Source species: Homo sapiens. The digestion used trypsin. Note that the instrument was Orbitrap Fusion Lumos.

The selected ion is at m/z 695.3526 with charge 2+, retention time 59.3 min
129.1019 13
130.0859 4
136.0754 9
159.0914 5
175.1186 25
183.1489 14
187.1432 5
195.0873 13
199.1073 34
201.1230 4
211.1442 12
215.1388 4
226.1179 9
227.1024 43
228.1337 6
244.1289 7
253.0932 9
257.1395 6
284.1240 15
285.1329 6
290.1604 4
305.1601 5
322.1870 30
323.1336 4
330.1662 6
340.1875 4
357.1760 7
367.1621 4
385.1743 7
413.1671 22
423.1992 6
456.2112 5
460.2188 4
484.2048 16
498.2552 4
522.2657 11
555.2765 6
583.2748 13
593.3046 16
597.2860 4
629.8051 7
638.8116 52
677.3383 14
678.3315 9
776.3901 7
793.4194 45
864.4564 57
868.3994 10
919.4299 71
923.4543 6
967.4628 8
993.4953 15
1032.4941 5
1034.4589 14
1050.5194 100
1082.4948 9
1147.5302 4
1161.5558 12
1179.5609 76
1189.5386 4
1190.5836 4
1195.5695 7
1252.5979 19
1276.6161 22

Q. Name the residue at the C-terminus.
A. Arginine, written R.

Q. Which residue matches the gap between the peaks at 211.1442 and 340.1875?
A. For a gap of 129.0433, the match is glutamate (E), with residue mass 129.0426.

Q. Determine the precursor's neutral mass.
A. 1388.691 Da, i.e. (m/z − 1.00728) × 2.

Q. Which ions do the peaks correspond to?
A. {"y1": 175.12, "a2": 183.15, "int(PE-CO)": 199.11, "int(VT)": 201.12, "b2": 211.14, "int(TAA-H2O)": 226.12, "int(PE)": 227.10, "int(TAA)": 244.13, "int(PEG)": 284.12, "y2-NH3": 305.16, "y2": 322.19, "b3": 340.19, "int(GEAV)": 357.18, "int(PEGE)": 413.17, "int(PEGEA)": 484.20, "y4": 522.27, "int(PEGEAV)": 583.27, "y5": 593.30, "b6": 597.29, "y12-H2O²⁺": 629.81, "y12²⁺": 638.81, "y7-NH3": 776.39, "y7": 793.42, "y8": 864.46, "y9": 993.50, "y10": 1050.52, "y11-H2O": 1161.56, "y11": 1179.56, "y12": 1276.62}

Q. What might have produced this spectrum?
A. IPEGEAVTAAEFR - very high, 99%

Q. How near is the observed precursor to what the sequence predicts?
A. The calculated m/z comes out at 695.3541, for an error of -2.1 ppm.

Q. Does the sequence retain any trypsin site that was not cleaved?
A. No site was missed.

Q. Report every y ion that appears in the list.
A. y1, y2, y4, y5, y7, y8, y9, y10, y11 and y12.

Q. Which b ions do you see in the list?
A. b2, b3 and b6.